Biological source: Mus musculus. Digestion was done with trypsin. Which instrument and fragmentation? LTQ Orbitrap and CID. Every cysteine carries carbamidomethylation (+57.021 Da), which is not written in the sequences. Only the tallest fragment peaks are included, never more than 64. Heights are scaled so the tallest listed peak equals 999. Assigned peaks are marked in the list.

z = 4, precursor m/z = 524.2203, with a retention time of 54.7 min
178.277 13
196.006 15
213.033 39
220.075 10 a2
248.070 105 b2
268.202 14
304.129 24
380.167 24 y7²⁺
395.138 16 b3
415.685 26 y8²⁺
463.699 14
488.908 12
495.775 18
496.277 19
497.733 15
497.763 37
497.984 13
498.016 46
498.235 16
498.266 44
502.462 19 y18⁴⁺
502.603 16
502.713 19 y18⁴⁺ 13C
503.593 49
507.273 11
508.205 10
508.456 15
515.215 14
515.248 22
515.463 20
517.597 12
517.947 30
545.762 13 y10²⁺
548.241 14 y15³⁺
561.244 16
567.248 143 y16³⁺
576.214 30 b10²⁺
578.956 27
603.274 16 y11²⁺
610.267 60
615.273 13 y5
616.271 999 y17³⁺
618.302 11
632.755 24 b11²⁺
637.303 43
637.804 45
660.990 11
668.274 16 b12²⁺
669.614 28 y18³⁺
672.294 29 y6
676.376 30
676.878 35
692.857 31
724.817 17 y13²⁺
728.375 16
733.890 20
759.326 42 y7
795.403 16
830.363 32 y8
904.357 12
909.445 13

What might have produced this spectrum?
* SCFGGHNEDFIASGSEDHK	99%